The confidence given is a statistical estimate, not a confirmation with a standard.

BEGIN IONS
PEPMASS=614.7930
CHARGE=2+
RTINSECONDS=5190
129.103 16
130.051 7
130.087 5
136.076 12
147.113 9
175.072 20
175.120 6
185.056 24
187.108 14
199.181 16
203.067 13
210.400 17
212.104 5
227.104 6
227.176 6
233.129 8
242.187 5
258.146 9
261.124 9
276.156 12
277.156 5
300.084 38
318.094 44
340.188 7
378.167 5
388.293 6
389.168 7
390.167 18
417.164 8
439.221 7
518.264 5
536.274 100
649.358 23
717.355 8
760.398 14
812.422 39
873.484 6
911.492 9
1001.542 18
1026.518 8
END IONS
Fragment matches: 129.10 = y1-H2O+ | 130.09 = y1-NH3+ | 136.08 = imm. Y | 147.11 = y1+ | 175.07 = a2+ | 185.06 = b2-H2O+ | 203.07 = b2+ | 233.13 = int(PY-CO) | 258.15 = y2-H2O+ | 261.12 = int(PY) | 276.16 = y2+ | 277.16 = int(YL) | 300.08 = b3-H2O+ | 318.09 = b3+ | 378.17 = int(DVY) | 389.17 = a4+ | 390.17 = int(PYE) | 417.16 = b4+ | 439.22 = y3+ | 518.26 = y4-H2O+ | 536.27 = y4+ | 649.36 = y5+ | 812.42 = y6+ | 911.49 = y7+ | 1026.52 = y8+
Match: DSDVYLPYEK 99%
Modified residues: none; Formula: C56H81N11O20; Theoretical neutral mass: 1227.5659 Da; Precursor error: +4.5 ppm; Matched intensity: 76%; Source protein: Aconitate hydratase, mitochondrial (mAcon1, Q9VIE8); Taxon: Drosophila melanogaster; Observed mass: 1227.571 Da; Peptide ends: one end was not made by the enzyme; Order not fixed by the main ion series: D1-S2

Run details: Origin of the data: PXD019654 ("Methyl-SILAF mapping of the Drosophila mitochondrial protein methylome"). The sample was sourced from Drosophila melanogaster. Digestion of the proteins employed trypsin. The data were collected using HCD fragmentation.